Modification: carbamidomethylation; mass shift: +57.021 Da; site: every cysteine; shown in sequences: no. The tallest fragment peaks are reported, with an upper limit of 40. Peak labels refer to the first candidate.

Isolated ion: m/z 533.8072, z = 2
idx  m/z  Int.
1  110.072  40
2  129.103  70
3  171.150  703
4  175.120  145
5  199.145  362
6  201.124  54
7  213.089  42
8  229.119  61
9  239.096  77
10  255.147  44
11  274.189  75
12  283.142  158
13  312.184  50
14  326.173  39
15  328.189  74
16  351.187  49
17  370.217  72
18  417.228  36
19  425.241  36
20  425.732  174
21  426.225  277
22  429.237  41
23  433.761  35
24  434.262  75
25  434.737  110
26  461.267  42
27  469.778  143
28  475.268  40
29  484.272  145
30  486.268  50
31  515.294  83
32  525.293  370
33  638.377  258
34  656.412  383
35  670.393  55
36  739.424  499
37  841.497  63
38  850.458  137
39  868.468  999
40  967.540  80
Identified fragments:
175.120 y1
426.225 y3
525.293 y4
638.377 y5
739.424 y6
370.217 y6 2+
868.468 y7
434.737 y7 2+
967.540 y8
484.272 y8 2+
199.145 b2
328.189 b3
429.237 b4
850.458 y7-H2O
425.732 y7-H2O 2+
475.268 y8-H2O 2+
171.150 a2
201.124 VE-CO internal
229.119 VE internal
110.072 immonium H
Peptide matches:
#1 VVETLVNHR: confident, 99%
Precursor error: +6.3 ppm
Matched intensity: 74%
Protein: Sorting nexin-1 (SNX1, Q13596)
Taxon: Homo sapiens
Precursor neutral mass: 1065.600 Da
Residues whose order the peaks leave open: N7-H8

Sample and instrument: The analysed material came from Homo sapiens. MS/MS fragmentation: HCD.